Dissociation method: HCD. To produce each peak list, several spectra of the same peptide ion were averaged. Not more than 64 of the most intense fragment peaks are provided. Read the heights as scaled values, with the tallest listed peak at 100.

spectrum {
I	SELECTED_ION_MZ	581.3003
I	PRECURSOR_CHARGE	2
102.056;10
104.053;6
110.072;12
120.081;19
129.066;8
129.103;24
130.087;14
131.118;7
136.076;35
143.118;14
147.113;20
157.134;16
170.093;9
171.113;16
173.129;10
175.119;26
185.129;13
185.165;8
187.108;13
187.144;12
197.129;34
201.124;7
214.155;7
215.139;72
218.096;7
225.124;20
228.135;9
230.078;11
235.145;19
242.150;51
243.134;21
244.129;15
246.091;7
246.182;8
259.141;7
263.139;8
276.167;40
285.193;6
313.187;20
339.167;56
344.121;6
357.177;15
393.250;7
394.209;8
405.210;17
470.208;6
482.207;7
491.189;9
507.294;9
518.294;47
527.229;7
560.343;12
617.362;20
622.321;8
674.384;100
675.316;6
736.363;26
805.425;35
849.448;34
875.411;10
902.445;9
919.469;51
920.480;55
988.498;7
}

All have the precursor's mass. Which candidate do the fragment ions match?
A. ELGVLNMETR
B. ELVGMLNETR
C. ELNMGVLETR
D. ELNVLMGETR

The answer is C. Number of matched b and y ions: 5 for A, 5 for B, 10 for C and 7 for D.

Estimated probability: 99%
Explained peaks: {"y6": 674.384, "a2": 215.139, "b3-H2O": 339.167, "y8 isotope": 920.480, "y8": 919.469, "y4": 518.294, "y2": 276.167, "y7": 805.425, "y1": 175.119, "b2": 243.134, "b2-H2O": 225.124, "y5": 617.362, "y3": 405.210, "b3": 357.177, "a1": 102.056, "int. LN": 228.135, "y8-NH3": 902.445, "y7-H2O++": 394.209, "int. NM": 246.091, "int. NM-CO": 218.096, "b5-H2O": 527.229, "y2-NH3": 259.141, "b4-H2O": 470.208, "Imm-M": 104.053}